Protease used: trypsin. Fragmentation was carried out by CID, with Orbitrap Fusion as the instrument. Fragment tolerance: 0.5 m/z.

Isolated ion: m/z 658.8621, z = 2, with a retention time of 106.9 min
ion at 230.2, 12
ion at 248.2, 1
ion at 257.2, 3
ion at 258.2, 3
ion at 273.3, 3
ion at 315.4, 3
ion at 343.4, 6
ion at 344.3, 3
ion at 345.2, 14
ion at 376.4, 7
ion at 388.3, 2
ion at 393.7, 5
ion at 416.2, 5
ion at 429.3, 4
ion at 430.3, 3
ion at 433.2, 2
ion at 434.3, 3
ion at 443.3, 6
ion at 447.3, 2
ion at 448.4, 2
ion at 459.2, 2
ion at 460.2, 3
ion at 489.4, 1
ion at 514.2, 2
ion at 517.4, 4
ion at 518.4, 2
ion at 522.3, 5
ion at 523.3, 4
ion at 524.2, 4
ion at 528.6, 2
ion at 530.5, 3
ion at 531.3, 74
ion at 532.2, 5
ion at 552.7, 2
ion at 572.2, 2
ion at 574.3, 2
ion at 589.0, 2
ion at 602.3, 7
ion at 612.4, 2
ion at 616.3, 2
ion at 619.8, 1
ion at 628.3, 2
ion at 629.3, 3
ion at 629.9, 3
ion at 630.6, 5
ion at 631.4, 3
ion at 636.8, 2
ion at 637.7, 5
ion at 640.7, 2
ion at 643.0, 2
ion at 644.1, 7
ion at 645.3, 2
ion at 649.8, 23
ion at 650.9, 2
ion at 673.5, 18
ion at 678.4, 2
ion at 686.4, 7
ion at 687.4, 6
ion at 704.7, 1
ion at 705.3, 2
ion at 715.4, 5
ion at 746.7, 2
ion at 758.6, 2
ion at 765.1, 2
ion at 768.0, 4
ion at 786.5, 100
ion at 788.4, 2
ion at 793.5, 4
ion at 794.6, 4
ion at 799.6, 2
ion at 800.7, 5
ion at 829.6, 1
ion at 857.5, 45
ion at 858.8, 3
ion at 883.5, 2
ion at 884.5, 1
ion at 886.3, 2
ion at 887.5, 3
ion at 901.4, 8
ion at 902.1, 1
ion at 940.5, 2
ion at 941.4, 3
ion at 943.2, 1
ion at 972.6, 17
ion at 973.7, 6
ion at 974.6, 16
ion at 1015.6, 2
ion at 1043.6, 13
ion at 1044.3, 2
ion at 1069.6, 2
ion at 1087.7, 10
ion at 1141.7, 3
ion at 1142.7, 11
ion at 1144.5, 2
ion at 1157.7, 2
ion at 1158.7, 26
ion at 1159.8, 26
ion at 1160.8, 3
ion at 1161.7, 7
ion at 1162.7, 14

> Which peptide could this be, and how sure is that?
1) (+229.16)-DADAALAWVR	firm, 99%

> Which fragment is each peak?
b1	345.2
a2	388.3
b2	416.2
y3-NH3	443.3
y3	460.2
b3 or y4	531.3
b4	602.3
precursor-H2O²⁺	649.8
b5	673.5
y6	715.4
y7	786.5
b7	857.5
y8	901.4
y9	972.6
y9+i	973.7
b8	1043.6
b9	1142.7

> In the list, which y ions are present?
y3, y6, y7, y8 and y9.

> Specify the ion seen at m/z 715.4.
m/z 715.4 corresponds to y6, i.e. the last 6 residues (ALAWVR), charge 1+.

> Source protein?
Serine protease (PAPYR_8003, A0ABQ8UD34), residues 129 to 138.

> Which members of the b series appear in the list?
b1, b2, b4, b5, b7, b8 and b9.